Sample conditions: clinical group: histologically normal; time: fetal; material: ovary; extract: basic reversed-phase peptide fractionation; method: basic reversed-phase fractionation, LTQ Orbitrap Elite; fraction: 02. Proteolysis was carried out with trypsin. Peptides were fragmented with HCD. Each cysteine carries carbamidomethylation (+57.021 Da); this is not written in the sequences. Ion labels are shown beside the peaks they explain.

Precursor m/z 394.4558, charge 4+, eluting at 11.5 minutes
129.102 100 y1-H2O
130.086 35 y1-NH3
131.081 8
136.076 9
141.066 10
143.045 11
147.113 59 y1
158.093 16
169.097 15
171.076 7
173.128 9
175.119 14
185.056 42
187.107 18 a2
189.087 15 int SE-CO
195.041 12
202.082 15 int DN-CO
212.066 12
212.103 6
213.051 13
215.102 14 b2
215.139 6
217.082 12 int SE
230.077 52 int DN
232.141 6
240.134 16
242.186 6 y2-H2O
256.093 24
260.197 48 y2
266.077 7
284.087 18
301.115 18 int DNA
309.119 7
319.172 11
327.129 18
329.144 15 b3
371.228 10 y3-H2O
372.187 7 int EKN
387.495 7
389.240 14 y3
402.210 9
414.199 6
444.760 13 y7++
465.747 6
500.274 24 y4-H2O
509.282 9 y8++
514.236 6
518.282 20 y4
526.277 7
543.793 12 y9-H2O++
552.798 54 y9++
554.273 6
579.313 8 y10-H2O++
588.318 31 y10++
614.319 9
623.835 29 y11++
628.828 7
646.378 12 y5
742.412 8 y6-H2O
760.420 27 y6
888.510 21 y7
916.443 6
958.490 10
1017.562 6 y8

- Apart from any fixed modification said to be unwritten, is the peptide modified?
  No, none.

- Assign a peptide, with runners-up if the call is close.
  1. VDNAASEKNKEELK (secure, 99%)

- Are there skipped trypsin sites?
  After K8 and K10; 2 in total.

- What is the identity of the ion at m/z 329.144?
  m/z 329.144 is assigned as b3, that is, the first 3 residues (VDN), charge 1+.

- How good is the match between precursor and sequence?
  Taking 394.4560 as the calculated m/z, the error equals -0.4 ppm.

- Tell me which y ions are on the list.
  y1, y2, y3, y4, y5, y6, y7, y8, y9, y10 and y11.